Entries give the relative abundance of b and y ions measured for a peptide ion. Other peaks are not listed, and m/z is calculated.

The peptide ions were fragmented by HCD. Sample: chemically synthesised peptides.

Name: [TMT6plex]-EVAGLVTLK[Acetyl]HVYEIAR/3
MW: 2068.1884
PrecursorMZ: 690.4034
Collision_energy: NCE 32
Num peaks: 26
175.119 10 y1
246.156 7 y2
359.240 9 y3
444.240 51 y7 2+
488.283 11 y4
529.293 26 y8 2+
585.835 12 y9 2+
586.340 32 b4
636.359 16 y10 2+
651.346 70 y5
660.398 41 b10 2+
699.424 74 b5
709.932 34 b11 2+
750.414 50 y6
791.464 12 b12 2+
798.492 42 b6
855.999 23 y15 2+
887.473 100 y7
899.540 37 b7
912.527 8 b14 2+
948.046 8 b15 2+
1012.624 17 b8
1057.579 38 y8
1170.663 13 y9
1182.729 22 b9
1271.711 16 y10

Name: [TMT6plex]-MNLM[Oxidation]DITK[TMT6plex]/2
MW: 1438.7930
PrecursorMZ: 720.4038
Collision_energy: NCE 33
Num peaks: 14
361.211 58 b1
376.276 59 y1
475.254 50 b2
477.323 43 y2
588.338 39 b3
590.407 100 y3
705.434 32 y4
735.373 9 b4
850.400 27 b5
852.470 7 y5
963.484 12 b6
965.554 7 y6
1064.532 8 b7
1079.597 11 y7

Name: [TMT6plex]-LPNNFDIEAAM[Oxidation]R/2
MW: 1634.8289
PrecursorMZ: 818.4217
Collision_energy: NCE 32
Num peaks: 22
175.119 13 y1
343.254 100 b1
393.191 1 y3
440.307 2 b2
464.229 7 y4
554.350 3 b3
593.271 2 y5
647.298 5 y11 2+
668.393 4 b4
706.355 11 y6
815.461 4 b5
821.382 3 y7
930.488 30 b6
968.451 2 y8
1043.572 5 b7
1082.494 2 y9
1172.615 11 b8
1196.536 2 y10
1243.652 5 b9
1293.589 33 y11
1314.689 6 b10
1461.724 2 b11

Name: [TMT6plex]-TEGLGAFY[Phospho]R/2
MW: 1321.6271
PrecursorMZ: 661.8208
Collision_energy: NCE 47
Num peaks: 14
175.119 97 y1
331.218 33 b1
418.149 13 y2
460.260 33 b2
517.282 55 b3
565.217 10 y3
630.366 31 b4
636.254 12 y4
687.387 100 b5
693.276 16 y5
758.425 34 b6
806.360 8 y6
863.381 19 y7
905.493 8 b7

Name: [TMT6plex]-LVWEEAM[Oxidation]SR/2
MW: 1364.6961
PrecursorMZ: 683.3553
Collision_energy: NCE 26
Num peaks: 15
175.119 34 y1
262.151 12 y2
343.254 100 b1
442.323 81 b2
480.223 35 y4
609.266 25 y5
628.402 23 b3
738.309 15 y6
757.445 59 b4
886.487 60 b5
924.388 46 y7
957.524 45 b6
1023.456 47 y8
1104.560 15 b7
1191.592 15 b8